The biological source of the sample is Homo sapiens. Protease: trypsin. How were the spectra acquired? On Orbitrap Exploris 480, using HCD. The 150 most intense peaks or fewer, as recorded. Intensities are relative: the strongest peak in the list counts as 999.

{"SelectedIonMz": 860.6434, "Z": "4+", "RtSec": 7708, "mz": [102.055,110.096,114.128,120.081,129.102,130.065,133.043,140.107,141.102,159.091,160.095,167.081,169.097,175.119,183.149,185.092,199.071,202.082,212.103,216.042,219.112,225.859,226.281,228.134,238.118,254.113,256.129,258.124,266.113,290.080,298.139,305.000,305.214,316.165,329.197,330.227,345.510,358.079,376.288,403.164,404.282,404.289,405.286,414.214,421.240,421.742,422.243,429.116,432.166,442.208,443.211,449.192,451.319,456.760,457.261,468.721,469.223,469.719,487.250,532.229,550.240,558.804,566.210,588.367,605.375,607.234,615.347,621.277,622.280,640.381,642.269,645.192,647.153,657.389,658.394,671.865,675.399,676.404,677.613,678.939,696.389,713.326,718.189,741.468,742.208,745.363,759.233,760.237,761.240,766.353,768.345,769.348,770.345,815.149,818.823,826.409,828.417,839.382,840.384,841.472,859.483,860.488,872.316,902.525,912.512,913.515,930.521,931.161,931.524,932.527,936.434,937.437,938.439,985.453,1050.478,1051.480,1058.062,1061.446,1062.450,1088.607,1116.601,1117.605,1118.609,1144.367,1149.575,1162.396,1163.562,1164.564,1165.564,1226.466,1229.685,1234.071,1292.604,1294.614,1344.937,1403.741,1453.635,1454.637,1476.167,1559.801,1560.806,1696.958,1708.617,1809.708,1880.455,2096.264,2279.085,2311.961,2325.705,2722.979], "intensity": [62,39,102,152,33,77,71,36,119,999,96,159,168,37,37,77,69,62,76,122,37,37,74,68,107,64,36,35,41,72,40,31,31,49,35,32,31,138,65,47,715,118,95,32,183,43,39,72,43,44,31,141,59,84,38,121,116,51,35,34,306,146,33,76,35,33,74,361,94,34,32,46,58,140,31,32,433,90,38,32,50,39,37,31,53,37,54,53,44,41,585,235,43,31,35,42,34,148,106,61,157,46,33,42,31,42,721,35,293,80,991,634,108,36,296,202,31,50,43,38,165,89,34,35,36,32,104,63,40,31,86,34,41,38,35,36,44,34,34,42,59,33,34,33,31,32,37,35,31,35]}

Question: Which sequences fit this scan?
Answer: [TMTpro]-VPSSPSAWLNSEANY[Phospho]C[Carbamidomethyl]ELNPAFATGC[Carbamidomethyl]GR
Confidence: 0.98

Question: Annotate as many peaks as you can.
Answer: Imm-E (102.055), Imm-F (120.081), Imm-C(cam) (133.043), int PA-CO (141.102), Imm-W (159.091), Imm-W+i (160.095), int PS-H2O (167.081), int PA (169.097), y1 (175.119), int PS (185.092), int NS (202.082), int NP (212.103), Imm-Y(ph) (216.042), int AF (219.112), int LN (228.134), int PSA-H2O (238.118), int PSA (256.129), int AW (258.124), int C[Carbamidomethyl]E (290.080), cleaved tag (305.214), int PAF (316.165), int NY[Phospho] (358.079), a1 (376.288), int C[Carbamidomethyl]EL (403.164), b1 (404.282), b1+i (405.286), int WLN (414.214), int ANY[Phospho] (429.116), y4-NH3 (432.166), int PSAW (442.208), y4 (449.192), y9(2+) (468.721), y9(2+)+i (469.223), y5-H2O (532.229), y5 (550.240), b3 (588.367), y6 (621.277), y6+i (622.280), int NY[Phospho]C[Carbamidomethyl]E (647.153), b4-H2O (657.389), b4-H2O+i (658.394), b4 (675.399), b4+i (676.404), y7 (768.345), y7+i (769.348), y7+2i (770.345), y8 (839.382), y8+i (840.384), b6-H2O (841.472), a7 (902.525), b7-H2O (912.512), b7 (930.521), b7+i (931.524), b7+2i (932.527), y9 (936.434), y9+i (937.437), y9+2i (938.439), y10 (1050.478), y10+i (1051.480), a8 (1088.607), b8 (1116.601), b8+i (1117.605), b8+2i (1118.609), y11 (1163.562), y11+i (1164.564), y11+2i (1165.564), b9 (1229.685), y12 (1292.604), b12 (1559.801), b12+i (1560.806), y15 (1809.708)

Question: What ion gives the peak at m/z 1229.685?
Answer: The peak at m/z 1229.685 is b9: the first 9 residues (VPSSPSAWL), charge 1+.